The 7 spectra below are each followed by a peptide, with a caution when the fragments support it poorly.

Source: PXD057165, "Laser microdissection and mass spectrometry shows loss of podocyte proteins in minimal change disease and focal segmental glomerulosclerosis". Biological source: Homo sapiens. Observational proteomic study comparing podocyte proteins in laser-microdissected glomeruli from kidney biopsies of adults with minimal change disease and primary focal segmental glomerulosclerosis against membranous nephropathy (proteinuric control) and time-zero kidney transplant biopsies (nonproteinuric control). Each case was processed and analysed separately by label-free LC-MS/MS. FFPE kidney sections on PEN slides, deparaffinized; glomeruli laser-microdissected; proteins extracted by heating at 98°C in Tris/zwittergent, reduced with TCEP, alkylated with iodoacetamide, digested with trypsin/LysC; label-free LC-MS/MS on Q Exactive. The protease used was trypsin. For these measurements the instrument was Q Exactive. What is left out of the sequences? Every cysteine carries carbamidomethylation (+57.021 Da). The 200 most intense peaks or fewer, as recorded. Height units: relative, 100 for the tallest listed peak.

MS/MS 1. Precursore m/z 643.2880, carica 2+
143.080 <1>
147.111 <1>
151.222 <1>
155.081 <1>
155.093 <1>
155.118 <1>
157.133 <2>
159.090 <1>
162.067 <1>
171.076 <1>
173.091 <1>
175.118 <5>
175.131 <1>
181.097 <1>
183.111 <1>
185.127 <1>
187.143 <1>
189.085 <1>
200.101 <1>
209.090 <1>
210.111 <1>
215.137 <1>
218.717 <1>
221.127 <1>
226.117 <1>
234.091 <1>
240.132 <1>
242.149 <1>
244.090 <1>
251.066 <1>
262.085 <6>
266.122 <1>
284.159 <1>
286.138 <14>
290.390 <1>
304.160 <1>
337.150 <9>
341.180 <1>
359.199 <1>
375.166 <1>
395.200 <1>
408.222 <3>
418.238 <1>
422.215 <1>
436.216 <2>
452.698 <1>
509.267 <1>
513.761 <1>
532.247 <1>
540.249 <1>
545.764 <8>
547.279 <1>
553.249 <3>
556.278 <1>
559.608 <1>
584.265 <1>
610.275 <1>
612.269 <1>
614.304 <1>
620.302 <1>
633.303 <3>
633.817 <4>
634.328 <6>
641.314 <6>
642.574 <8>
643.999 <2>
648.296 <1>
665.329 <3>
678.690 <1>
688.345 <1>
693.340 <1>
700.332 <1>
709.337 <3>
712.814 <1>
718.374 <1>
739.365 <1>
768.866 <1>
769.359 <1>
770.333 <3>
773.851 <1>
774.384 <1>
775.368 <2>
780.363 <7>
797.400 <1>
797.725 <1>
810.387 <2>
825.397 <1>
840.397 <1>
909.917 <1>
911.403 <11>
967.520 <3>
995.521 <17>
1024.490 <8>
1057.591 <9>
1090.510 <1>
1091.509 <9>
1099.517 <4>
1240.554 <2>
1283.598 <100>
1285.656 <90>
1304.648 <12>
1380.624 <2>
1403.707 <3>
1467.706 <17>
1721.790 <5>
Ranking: {"TCIMN(deam)NGVGYR": 0.50, "TCIMNN(deam)GVGYR": 0.15}
Peak labels (top candidate):
175.12 y1
234.09 a2
262.09 b2
375.17 b3
395.20 y3
665.33 y6
780.36 y7
911.40 y8
1024.49 y9

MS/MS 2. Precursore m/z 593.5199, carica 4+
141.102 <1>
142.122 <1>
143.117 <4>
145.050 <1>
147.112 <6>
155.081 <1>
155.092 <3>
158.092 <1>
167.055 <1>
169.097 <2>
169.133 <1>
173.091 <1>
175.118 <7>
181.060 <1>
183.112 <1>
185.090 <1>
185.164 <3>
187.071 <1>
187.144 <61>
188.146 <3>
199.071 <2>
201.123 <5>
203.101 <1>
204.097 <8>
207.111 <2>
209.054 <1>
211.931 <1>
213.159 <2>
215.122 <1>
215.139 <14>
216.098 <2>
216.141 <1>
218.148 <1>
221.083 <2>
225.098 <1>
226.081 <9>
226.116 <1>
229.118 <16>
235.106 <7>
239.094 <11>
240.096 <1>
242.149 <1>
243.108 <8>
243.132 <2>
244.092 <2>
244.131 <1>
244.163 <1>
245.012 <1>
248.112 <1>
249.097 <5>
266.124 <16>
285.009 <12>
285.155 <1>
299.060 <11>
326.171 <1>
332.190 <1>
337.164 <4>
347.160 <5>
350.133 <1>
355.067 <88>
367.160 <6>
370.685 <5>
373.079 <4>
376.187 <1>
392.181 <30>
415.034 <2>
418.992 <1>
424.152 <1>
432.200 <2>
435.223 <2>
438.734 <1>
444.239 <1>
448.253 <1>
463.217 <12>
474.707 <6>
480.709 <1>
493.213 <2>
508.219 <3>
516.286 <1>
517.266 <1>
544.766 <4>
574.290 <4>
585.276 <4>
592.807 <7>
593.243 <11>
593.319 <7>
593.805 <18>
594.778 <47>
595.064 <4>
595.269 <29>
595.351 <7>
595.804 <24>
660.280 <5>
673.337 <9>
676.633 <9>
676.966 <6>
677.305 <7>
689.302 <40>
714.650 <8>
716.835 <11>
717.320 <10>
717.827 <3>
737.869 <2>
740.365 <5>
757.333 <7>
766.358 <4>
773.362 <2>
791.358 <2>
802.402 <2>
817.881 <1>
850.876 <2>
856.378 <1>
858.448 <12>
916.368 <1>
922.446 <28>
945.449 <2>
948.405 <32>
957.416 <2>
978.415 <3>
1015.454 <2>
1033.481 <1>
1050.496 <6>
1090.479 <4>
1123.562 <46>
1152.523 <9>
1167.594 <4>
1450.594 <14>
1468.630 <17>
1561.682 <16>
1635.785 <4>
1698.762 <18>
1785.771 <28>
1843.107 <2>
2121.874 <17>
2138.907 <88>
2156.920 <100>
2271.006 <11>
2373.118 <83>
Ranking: {"TLENQSHETLEREN(deam)QECPR": 0.95}
PTMs: deamidation on N14
Intensity explained: 36%
Organism: Homo sapiens
Peak labels:
158.09 y1-NH3
175.12 y1
187.14 a2
188.15 a2 13C
215.14 b2
216.14 b2 13C
326.17 b3-H2O
432.20 y3
676.63 y16³⁺
676.97 y16³⁺ 13C
677.31 y16³⁺ 13C2
689.30 y5
716.84 y11²⁺
757.33 y18³⁺
948.41 y15-H2O²⁺
957.42 y15²⁺
1090.48 b18-NH3²⁺
1561.68 y12
1698.76 y13
1785.77 y14
2138.91 y17-H2O
2156.92 y17

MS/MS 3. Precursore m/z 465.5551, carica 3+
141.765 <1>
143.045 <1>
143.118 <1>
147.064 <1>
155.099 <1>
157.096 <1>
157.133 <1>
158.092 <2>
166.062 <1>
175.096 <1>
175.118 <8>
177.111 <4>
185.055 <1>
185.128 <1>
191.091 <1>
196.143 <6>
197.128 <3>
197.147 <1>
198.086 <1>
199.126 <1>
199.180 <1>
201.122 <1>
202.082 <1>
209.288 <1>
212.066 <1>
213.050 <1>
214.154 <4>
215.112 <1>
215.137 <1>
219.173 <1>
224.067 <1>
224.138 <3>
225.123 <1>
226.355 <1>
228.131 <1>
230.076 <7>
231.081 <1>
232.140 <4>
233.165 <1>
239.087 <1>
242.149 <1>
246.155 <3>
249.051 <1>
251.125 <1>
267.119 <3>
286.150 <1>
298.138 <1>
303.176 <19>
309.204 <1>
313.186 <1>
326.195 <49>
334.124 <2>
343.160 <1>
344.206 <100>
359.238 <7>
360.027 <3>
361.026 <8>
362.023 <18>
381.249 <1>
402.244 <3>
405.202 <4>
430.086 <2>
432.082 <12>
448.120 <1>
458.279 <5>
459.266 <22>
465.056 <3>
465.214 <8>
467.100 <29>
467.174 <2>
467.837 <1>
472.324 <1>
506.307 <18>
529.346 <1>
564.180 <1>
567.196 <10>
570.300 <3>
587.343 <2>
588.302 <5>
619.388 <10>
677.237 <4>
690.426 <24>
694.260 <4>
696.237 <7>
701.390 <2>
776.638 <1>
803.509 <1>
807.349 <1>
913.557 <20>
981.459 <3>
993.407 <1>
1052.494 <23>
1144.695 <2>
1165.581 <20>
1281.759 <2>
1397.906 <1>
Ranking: {"DNLAEELEGVAGR and a sodium ion in place of a proton (+21.982 Da), position not fixed by the fragments": 0.90}
Organism: Homo sapiens
Peak labels:
158.09 y1-NH3
175.12 y1
202.08 a2
212.07 b2-H2O
213.05 b2-NH3
215.11 y2-NH3
230.08 b2
231.08 b2 13C
232.14 y2
286.15 y3-NH3
303.18 y3
343.16 b3
402.24 y4
459.27 y5
570.30 y6-H2O
588.30 y6
677.24 b6-NH3
694.26 b6
701.39 y7
807.35 b7
981.46 y9
993.41 b9
1052.49 y10
1165.58 y11

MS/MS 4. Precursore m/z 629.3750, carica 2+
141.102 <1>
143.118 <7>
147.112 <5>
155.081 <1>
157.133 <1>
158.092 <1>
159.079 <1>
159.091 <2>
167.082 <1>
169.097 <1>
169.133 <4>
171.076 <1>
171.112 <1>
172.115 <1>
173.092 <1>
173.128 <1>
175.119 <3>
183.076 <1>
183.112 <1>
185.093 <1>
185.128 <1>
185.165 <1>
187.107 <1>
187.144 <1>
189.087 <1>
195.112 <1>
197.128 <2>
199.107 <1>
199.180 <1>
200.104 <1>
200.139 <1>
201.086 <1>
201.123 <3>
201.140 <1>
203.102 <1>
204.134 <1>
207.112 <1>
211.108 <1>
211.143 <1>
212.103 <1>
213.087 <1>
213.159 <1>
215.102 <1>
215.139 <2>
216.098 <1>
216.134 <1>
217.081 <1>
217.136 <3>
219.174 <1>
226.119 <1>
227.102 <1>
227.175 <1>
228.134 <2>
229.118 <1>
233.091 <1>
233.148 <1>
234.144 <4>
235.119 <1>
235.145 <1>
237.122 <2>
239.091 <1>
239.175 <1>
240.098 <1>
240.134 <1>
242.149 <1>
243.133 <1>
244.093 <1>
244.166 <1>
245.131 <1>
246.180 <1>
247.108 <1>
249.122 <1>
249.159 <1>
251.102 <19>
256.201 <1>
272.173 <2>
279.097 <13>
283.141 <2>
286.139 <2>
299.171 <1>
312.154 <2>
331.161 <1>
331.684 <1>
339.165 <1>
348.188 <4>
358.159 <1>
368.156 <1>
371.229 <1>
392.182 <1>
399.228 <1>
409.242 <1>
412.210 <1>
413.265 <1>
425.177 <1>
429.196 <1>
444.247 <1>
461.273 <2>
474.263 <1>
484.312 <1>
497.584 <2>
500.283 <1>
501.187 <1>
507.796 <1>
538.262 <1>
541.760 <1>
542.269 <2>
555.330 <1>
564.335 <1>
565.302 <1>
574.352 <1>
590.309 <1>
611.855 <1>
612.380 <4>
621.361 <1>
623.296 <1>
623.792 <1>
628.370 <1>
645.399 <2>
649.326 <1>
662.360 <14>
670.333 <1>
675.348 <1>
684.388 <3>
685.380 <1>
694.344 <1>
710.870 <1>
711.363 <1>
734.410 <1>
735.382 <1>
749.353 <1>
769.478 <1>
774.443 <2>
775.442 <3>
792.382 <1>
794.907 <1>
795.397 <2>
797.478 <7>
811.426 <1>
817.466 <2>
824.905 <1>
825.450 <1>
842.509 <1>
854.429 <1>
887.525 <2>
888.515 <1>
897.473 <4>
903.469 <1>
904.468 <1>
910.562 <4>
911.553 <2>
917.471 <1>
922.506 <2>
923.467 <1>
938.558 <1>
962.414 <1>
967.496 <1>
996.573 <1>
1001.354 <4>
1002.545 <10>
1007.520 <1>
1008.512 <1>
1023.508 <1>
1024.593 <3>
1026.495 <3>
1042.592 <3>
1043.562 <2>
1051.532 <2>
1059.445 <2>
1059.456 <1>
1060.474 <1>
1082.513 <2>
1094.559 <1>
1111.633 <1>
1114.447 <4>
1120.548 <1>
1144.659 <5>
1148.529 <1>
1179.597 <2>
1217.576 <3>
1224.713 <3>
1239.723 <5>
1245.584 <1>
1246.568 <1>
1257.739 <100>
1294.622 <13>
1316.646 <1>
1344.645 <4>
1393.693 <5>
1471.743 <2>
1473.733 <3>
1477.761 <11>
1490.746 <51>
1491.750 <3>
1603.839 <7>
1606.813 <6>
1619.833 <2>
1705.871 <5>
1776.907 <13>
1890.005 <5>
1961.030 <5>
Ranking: {"LK(me)DLEALLNSK": 0.40}
Peak labels:
147.11 y1
216.13 y2-H2O
234.14 y2
239.18 b2-NH3
256.20 b2
331.16 y3-NH3
348.19 y3
371.23 b3
444.25 y4-NH3
461.27 y4
484.31 b4
574.35 y5
645.40 y6
684.39 b6
769.48 a7
774.44 y7
797.48 b7
887.53 y8
910.56 b8
1002.55 y9
1024.59 b9
1111.63 b10
1144.66 y10
1257.74 prec

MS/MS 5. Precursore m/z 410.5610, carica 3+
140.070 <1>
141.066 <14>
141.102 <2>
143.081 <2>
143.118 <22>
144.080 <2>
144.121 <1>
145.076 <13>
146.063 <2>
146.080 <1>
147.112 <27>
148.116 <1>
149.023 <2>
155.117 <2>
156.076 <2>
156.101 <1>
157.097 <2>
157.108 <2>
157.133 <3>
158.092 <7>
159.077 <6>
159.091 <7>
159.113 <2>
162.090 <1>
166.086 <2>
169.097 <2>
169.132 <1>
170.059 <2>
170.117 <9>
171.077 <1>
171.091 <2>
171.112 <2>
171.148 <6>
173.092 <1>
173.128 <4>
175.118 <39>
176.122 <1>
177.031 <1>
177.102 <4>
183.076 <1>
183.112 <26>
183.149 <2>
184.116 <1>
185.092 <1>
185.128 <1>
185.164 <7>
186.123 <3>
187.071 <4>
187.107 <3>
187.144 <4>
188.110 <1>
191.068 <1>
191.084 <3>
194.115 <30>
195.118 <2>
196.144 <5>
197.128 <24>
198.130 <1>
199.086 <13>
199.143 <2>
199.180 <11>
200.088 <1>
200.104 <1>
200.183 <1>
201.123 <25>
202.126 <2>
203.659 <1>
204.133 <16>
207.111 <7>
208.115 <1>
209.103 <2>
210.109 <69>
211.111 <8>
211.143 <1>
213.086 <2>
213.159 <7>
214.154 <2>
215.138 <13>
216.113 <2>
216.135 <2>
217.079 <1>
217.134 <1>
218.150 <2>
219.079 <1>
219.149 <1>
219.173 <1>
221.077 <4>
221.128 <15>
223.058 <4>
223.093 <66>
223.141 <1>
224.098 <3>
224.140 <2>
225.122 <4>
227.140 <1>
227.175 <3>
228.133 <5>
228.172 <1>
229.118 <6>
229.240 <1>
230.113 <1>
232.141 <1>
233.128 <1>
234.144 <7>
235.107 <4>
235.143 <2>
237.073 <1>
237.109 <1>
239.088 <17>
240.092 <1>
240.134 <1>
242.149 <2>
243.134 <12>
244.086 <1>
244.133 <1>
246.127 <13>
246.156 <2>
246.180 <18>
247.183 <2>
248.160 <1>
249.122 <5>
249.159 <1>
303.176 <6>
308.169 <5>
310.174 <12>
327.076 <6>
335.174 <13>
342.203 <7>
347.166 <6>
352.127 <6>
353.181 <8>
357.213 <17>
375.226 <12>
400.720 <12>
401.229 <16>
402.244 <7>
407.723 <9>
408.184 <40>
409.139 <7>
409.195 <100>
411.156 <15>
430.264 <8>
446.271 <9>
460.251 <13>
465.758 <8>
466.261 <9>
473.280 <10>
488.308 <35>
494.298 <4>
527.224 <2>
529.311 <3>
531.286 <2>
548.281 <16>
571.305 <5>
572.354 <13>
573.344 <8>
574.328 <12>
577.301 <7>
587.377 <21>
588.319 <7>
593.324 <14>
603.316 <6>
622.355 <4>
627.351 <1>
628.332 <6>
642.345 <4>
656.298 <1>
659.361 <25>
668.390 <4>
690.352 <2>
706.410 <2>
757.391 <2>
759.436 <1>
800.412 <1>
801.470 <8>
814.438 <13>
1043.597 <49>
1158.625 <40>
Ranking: {"ADLEK(me)AWVQR": 0.90}
PTMs: methylation on K5
Intensity explained: 17%
Organism: Homo sapiens
Peak labels:
157.11 y1-H2O
158.09 y1-NH3
159.08 a2
159.09 imm. W
175.12 y1
176.12 y1 13C
187.07 b2
303.18 y2
402.24 y3
465.76 y7²⁺
466.26 y7²⁺ 13C
571.31 b5
588.32 y4
642.35 b6
659.36 y5
801.47 y6
1043.60 y8
1158.63 y9

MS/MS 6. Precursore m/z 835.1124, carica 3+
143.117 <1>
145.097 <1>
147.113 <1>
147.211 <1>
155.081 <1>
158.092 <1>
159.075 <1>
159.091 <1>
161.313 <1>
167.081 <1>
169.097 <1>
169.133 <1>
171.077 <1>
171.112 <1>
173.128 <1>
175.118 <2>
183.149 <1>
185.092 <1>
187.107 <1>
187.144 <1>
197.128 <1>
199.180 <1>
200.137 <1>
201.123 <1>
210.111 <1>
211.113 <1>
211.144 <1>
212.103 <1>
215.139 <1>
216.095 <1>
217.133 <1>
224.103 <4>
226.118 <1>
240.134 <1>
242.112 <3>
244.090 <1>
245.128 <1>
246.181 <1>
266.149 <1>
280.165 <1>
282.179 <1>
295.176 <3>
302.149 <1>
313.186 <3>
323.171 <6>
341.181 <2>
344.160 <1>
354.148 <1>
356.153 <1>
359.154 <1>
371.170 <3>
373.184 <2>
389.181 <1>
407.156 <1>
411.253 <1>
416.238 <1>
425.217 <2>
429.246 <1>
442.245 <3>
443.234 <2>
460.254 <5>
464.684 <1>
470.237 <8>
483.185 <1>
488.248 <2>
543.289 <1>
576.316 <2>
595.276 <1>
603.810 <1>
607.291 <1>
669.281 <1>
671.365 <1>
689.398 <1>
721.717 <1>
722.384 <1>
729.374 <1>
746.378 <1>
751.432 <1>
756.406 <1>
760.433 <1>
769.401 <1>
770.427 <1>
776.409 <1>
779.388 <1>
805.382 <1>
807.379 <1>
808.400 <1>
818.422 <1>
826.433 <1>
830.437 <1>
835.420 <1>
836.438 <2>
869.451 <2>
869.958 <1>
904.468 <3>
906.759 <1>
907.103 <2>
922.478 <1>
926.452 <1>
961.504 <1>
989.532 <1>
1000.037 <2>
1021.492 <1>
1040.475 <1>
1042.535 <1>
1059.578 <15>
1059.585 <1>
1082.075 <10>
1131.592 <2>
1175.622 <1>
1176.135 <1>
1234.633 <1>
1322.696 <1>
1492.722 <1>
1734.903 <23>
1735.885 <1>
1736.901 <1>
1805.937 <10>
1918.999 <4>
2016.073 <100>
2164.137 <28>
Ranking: {"GPSVFPLAPSSK(me)STSGGTAALGCLVK": 0.30}
Peak labels:
143.12 internal LG-CO
147.11 y1
155.08 b2
159.08 internal GT
167.08 internal PS-H2O
169.10 internal AP
171.11 internal LG
183.15 internal PL-CO
185.09 internal PS
187.11 internal SV
211.14 internal PL
216.10 internal GGT
217.13 internal FP-CO
224.10 b3-H2O
242.11 b3
245.13 internal FP
246.18 y2
282.18 internal PLA
313.19 a4
323.17 b4-H2O
341.18 b4
416.24 y8²⁺
429.25 internal FPLA
460.25 a5
470.24 b5-H2O
488.25 b5
576.32 y5
689.40 y6
760.43 y7
1082.08 y22²⁺
1234.63 y13
1734.90 y18
1805.94 y19
2016.07 y21

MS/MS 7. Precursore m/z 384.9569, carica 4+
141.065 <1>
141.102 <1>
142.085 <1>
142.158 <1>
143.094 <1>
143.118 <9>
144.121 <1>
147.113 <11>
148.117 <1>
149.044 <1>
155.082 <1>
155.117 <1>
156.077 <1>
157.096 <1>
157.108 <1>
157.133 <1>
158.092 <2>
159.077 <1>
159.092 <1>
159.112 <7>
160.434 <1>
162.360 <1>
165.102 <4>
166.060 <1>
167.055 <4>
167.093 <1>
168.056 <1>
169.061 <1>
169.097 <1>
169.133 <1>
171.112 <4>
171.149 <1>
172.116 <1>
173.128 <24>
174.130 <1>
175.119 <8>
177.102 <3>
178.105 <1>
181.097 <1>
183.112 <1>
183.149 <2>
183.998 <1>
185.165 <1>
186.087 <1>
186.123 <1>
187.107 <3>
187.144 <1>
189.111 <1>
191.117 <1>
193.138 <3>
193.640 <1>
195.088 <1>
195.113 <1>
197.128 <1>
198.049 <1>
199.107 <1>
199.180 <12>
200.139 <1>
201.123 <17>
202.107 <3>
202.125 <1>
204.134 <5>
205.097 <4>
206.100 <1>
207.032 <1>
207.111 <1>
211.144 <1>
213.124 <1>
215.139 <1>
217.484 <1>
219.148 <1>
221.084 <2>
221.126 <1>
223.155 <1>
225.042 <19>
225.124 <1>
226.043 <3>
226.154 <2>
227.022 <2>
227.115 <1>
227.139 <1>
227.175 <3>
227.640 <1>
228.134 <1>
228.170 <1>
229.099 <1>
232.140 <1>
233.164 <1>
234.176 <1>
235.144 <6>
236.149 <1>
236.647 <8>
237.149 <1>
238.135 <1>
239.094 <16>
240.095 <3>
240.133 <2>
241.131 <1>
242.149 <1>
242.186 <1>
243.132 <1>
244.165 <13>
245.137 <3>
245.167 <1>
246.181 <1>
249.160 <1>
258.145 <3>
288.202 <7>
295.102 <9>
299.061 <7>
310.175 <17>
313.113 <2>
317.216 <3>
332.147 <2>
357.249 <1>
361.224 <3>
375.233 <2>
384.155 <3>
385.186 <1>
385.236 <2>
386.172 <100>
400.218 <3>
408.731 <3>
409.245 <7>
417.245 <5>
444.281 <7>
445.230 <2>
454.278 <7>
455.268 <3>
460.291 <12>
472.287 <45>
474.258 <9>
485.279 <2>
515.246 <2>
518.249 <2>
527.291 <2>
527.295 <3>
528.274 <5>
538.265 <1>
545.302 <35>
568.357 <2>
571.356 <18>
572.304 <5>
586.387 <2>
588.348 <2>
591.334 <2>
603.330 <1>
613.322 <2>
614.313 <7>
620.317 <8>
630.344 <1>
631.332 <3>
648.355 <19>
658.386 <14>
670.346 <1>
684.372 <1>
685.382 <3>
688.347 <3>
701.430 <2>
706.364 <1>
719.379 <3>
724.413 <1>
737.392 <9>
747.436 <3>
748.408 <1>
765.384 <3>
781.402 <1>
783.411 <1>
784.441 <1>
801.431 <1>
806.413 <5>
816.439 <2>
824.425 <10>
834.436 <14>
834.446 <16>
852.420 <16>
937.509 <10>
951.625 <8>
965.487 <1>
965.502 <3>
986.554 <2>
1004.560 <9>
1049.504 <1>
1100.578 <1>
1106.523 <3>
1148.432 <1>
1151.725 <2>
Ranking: {"SRK(me)ESYSIYVYK": 0.25, "SRKE(me)SYSIYVYK": 0.05, "SR(me)KESYSIYVYK": 0.05}
Peak labels (top candidate):
147.11 y1
148.12 y1 13C
227.12 b2-NH3
258.15 b4²⁺
310.18 y2
409.25 y3
474.26 b8-H2O²⁺
572.30 y4
614.31 b10²⁺
685.38 y5
737.39 a6
765.38 b6
824.43 a7
852.42 b7
937.51 a8
965.50 b8